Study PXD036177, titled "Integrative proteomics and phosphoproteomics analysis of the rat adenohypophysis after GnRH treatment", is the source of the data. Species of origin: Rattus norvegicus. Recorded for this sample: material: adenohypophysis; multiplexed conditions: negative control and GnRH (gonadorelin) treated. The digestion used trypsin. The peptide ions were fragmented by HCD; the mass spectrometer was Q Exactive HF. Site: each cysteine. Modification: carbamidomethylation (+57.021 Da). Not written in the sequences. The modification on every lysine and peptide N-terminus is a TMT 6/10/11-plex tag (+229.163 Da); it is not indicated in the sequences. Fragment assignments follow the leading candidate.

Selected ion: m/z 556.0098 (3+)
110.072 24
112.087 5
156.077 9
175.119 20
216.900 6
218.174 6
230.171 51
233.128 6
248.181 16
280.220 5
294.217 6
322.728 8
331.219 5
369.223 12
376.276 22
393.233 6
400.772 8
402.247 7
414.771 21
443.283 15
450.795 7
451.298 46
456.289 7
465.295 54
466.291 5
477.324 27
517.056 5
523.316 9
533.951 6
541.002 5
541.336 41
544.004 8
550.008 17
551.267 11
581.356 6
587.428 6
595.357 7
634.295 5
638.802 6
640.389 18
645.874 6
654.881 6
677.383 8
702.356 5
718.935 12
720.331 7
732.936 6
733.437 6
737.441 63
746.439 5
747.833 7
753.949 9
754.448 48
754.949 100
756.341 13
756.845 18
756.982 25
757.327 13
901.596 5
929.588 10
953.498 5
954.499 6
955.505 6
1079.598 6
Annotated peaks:
y1	376.28
y2	477.32
y3	640.39
y4	737.44
y4²⁺	369.22
y8	1079.60
b1	587.43
b1²⁺	294.22
b2²⁺	322.73
b4²⁺	414.77
b5	929.59
b5²⁺	465.30
b7²⁺	595.36
b8²⁺	645.87
b5-H2O²⁺	456.29
parent-H2O³⁺	550.01
cleaved tag	230.17
Likeliest peptide: KGPSTPYTK (confident)
Modifications: only the fixed ones
Formula: C68[13C]12H131N14[15N]3O20
Calculated monoisotopic mass: 1665.0070 Da
Error: +0.3 ppm
Cleavages seen: 7 of 8
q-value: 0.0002
Observed mass: 1665.008 Da